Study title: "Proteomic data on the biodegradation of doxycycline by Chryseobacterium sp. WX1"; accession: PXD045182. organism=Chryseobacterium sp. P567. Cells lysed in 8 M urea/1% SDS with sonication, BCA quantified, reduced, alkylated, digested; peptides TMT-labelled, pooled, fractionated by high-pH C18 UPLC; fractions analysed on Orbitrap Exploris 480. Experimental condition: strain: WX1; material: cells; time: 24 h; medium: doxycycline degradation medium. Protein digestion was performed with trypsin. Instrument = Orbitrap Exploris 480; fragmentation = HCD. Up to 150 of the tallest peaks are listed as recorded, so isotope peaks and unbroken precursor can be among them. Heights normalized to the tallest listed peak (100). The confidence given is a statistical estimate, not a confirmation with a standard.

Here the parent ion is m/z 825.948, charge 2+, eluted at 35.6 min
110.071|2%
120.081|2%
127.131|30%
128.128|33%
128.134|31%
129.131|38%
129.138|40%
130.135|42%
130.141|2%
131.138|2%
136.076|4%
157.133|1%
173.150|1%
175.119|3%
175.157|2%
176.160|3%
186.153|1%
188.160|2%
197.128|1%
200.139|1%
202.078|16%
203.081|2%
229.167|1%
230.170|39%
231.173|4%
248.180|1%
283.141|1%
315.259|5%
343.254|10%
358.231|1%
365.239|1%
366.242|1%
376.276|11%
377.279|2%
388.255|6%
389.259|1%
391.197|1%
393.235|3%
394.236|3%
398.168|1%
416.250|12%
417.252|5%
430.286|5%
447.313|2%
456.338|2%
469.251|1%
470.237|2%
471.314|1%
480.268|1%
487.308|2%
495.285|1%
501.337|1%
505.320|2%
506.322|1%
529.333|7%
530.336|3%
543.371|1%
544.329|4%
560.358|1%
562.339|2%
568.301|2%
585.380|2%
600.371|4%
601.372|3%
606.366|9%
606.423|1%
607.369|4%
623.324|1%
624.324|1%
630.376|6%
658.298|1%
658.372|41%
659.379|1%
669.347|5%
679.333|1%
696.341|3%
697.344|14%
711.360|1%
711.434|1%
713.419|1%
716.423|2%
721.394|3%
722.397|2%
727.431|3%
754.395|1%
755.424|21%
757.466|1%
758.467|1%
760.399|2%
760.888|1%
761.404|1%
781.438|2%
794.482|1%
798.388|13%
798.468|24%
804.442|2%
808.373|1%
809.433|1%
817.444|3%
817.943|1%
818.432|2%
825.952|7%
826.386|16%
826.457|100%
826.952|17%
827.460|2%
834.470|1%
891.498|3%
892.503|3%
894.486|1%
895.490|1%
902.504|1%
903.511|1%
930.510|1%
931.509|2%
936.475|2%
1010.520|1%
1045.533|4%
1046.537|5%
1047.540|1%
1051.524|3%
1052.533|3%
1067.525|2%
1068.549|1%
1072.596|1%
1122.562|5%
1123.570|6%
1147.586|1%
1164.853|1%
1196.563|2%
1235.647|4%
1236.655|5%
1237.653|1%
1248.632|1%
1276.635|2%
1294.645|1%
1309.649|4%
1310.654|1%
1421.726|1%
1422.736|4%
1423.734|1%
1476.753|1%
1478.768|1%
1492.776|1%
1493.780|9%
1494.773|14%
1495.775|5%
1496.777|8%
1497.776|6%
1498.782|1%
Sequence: [+229.1629]-WLAC[+57.0215]GLDTEK[+229.1629]
Confidence: 0.99
Competing matches: n/a
Chemical formula: C68[13C]8H121N15[15N]2O21S
Theoretical neutral mass: 1649.8853 Da
Share of listed intensity explained: 46%
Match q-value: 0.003
Observed mass: 1649.881 Da
Ion assignments:
ion	m/z
y1 +K[+229.1629]	376.276
y2 +E	505.320
y3 +T	606.366
y4 +D	721.394
y5 +L	834.470
y6 +G	891.498
y7 +C[+57.0215]	1051.524
y8 +A	1122.562
y9 +L	1235.647
b1 +[+229.1629]-W	416.250
b2 +L	529.333
b3 +A	600.371
b4 +C[+57.0215]	760.399
b6 +GL	930.510
b7 +D	1045.533
y2-18	487.308
a1	388.255
a2	501.337
p-17^2+	817.444
p^2+	825.952
tag ion	230.170
reporter	127.131
reporter	128.128
reporter	128.134
reporter	129.131
reporter	129.138
reporter	130.135
reporter	130.141
reporter	131.138
tag ion isotope	231.173
y1 isotope	377.279
a1 isotope	389.259
b1 isotope	417.252
y2 isotope	506.322
b2 isotope	530.336
b3 isotope	601.372
y3 isotope	607.369
y4 isotope	722.397
b4 isotope	761.404
p-17^2+ isotope	817.943
y6 isotope	892.503
y7 isotope	1052.533
y8 isotope	1123.570
y9 isotope	1236.655
y9 2nd isotope	1237.653